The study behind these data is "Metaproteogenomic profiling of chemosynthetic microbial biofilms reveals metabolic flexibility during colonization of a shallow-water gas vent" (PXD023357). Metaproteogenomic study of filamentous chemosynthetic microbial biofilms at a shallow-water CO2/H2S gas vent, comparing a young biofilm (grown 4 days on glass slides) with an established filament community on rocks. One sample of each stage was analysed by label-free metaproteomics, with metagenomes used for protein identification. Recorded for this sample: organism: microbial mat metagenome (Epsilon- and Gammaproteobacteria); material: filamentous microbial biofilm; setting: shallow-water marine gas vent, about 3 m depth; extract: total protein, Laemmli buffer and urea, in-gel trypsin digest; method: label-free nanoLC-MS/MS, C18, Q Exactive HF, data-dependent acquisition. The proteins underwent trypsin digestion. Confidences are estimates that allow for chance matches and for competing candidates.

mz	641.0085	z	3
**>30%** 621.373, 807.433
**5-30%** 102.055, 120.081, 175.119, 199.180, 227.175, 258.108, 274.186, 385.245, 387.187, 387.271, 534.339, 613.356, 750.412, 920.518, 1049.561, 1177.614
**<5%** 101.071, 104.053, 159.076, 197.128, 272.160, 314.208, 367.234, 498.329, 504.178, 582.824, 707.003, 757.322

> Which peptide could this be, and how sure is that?
LLSAIDMQEIGESFIVR (confidence 0.99)

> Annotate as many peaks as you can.
175.12 -> y1, 274.19 -> y2, 387.27 -> y3, 534.34 -> y4, 621.37 -> y5, 750.41 -> y6, 807.43 -> y7, 920.52 -> y8, 1049.56 -> y9, 1177.61 -> y10, 227.18 -> b2, 314.21 -> b3, 385.25 -> b4, 498.33 -> b5, 613.36 -> b6, 367.23 -> b4-H2O, 199.18 -> a2, 159.08 -> internal SA, 258.11 -> internal QE, 272.16 -> internal LSA, 387.19 -> internal SAID, 504.18 -> internal DMQE, 101.07 -> imm. Q, 102.06 -> imm. E, 104.05 -> imm. M, 120.08 -> imm. F

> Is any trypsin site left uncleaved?
The peptide contains none.

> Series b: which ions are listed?
b2, b3, b4, b5 and b6.